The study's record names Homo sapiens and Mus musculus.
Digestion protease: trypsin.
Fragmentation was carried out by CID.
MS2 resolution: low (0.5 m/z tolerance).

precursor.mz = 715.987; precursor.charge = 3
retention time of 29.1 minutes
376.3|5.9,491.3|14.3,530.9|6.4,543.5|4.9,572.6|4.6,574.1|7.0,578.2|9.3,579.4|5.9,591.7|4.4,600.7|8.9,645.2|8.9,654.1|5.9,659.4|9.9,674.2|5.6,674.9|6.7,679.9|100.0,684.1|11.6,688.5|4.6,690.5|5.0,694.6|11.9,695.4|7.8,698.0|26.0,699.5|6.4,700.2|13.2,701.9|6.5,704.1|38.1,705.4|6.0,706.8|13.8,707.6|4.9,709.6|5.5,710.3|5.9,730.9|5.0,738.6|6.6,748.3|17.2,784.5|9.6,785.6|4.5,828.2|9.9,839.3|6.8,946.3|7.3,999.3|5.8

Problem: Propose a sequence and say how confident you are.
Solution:
1. (+229.16)-TC(+57.02)PC(+57.02)PTGGSC(+57.02)TC(+57.02)SDK(+229.16): 0.99

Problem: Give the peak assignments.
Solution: y1 at 376.3, y2 at 491.3, y3 at 578.2, y5 at 839.3, y9 2+ at 600.7, y11 2+ at 700.2, b4 at 748.3, b6 at 946.3, b10-H2O 2+ at 645.2, b13 2+ or y13 2+ at 828.2

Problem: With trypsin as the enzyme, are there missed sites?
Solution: It has none.